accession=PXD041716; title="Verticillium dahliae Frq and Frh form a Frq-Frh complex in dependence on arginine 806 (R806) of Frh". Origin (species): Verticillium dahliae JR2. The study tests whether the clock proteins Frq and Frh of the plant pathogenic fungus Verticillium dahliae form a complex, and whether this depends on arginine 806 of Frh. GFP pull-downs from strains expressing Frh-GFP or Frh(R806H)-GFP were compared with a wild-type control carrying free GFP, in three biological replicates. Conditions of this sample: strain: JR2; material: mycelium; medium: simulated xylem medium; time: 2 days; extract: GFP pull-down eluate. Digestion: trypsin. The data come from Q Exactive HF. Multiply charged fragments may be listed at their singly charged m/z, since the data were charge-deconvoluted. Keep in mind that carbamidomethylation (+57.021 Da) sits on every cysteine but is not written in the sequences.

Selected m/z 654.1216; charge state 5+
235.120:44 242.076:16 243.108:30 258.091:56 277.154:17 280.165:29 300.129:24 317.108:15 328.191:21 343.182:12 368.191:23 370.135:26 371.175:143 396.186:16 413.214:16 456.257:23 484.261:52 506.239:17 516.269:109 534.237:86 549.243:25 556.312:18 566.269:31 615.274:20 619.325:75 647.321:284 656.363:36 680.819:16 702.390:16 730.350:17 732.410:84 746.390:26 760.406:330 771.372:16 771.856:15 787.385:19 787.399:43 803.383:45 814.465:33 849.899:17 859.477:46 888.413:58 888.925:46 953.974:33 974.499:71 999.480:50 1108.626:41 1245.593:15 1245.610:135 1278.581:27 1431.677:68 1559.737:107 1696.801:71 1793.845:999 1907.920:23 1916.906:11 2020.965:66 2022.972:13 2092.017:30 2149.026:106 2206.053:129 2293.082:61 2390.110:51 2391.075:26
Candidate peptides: {"LPCIYLVDSGGANLPHQADVFPDRDHFGR": "99%"}
Modified residues: only the fixed ones; Calculated monoisotopic mass: 3265.5727 Da; Share of listed intensity explained: 89%; Observed mass: 3265.572 Da
Fragment matches: internal PH = 235.120, internal GAN = 243.108, internal PC = 258.091, internal IY = 277.154, internal GGAN = 300.129, internal DSGG = 317.108, a3 = 343.182, b3 = 371.175, b4 = 484.261, y4 = 516.269, internal PCIY = 534.237, internal PHQAD = 549.243, y14(3+) = 566.269, a5 = 619.325, b5 = 647.321, y11(2+) = 680.819, a6 = 732.410, internal PCIYLV = 746.390, b6 = 760.406, y13-H2O(2+) = 771.372, y13-NH3(2+) = 771.856, y6 = 787.399, y22(3+) = 803.383, b7 = 859.477, y15-H2O(2+) = 888.413, y15-NH3(2+) = 888.925, b18(2+) = 953.974, b8 = 974.499, y8 = 999.480, y23-NH3(2+) = 1245.593, y10 = 1245.610, y12 = 1431.677, y13 = 1559.737, y14 = 1696.801, y15 = 1793.845, y17 = 2020.965, y18 = 2092.017, y19 = 2149.026, y20 = 2206.053, y21 = 2293.082, y22-H2O = 2390.110, y22-NH3 = 2391.075